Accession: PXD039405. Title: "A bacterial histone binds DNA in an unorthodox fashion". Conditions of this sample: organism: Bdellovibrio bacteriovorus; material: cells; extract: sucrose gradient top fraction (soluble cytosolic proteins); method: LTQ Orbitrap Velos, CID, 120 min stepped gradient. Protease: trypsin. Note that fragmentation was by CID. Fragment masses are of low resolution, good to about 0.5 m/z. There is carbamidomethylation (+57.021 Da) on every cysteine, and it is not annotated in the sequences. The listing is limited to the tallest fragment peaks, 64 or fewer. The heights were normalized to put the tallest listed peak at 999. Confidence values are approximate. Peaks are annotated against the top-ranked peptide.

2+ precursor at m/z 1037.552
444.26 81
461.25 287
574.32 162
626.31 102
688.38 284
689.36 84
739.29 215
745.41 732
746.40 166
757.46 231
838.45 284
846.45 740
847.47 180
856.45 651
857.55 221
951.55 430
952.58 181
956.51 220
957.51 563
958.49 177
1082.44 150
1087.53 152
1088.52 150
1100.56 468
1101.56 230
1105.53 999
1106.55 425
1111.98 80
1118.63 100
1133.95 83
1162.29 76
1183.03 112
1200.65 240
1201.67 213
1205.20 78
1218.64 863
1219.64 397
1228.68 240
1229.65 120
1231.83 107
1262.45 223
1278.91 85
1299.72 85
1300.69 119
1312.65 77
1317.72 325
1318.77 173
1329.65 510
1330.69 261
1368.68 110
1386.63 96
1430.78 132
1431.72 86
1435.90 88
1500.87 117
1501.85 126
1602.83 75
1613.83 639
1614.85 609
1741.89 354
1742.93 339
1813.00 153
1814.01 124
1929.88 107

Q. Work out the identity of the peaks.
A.
- 444.26: a5 or y4-17
- 461.25: y4
- 574.32: y5
- 626.31: b7-18
- 688.38: y6
- 689.36: y6 13C
- 739.29: b8-18
- 745.41: y7
- 746.40: y7 13C
- 757.46: b8
- 838.45: b9-18
- 846.45: y8
- 847.47: y8 13C
- 856.45: b9
- 857.55: b9 13C
- 951.55: b10-18
- 952.58: b10-18 13C
- 956.51: y9-18 or y18-18^2
- 957.51: y9-17
- 958.49: y9-17 13C
- 1087.53: y10-18
- 1100.56: b11
- 1101.56: b11 13C
- 1105.53: y10
- 1106.55: y10 13C
- 1200.65: y11-18 or a12
- 1218.64: y11
- 1219.64: y11 13C
- 1228.68: b12
- 1229.65: b12 13C
- 1299.72: y12-18
- 1300.69: y12-17
- 1312.65: b13-17
- 1317.72: y12
- 1318.77: y12 13C
- 1329.65: b13
- 1330.69: b13 13C
- 1368.68: b14-18
- 1386.63: b14
- 1430.78: y13
- 1431.72: y13 13C
- 1500.87: b15
- 1501.85: y14
- 1602.83: y15
- 1613.83: b16
- 1614.85: b16 13C
- 1741.89: b17
- 1742.93: b17 13C
- 1813.00: b18
- 1814.01: b18 13C

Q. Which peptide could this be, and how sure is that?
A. SGDVLTALVLMQTGNIQADK, 99%

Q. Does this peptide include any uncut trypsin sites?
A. The peptide contains none.

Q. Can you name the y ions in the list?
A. y4, y5, y6, y7, y8, y10, y11, y12, y13, y14 and y15.

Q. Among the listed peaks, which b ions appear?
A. b8, b9, b11, b12, b13, b14, b15, b16, b17 and b18.